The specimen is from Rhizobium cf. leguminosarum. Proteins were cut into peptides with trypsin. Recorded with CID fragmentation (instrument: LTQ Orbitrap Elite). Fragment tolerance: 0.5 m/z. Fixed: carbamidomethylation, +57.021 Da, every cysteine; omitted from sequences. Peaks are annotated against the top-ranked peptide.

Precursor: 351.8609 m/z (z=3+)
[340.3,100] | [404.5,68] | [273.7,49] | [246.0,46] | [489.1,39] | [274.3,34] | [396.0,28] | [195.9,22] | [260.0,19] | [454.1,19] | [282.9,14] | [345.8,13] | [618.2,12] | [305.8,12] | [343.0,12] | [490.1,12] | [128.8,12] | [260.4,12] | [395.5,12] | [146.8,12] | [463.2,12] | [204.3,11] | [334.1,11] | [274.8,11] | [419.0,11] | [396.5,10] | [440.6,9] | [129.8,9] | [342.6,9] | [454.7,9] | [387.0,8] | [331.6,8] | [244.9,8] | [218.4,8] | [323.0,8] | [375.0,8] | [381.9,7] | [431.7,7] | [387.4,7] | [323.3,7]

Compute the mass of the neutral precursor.
(m/z − 1.00728) × 3 = 1052.561 Da.

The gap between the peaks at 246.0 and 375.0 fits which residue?
The spacing comes out at 129.0. That corresponds to glutamate (E), residue mass 129.0.

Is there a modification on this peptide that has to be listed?
No, nothing to report.

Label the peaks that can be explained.
146.8 -> y1, 218.4 -> b4^2, 244.9 -> y4^2, 246.0 -> y2, 274.3 -> b5-18^2, 282.9 -> b5^2, 323.0 -> b3, 340.3 -> b6^2, 345.8 -> prec-18^3, 375.0 -> y3, 404.5 -> b7^2, 454.1 -> b8^2 or y8-18^2, 463.2 -> y8^2, 489.1 -> y4, 490.1 -> y4 M+1, 618.2 -> y5

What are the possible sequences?
KHGLENEVK
Reliability: 99%

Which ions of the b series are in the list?
b3, b4, b5, b6 and b7.

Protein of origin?
Xylose isomerase (xylA, B5ZQV6, Rhizobium leguminosarum), residues 255 to 263; the same sequence is also encoded elsewhere (other genes: 1).

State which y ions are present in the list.
y1, y2, y3, y4, y5 and y8.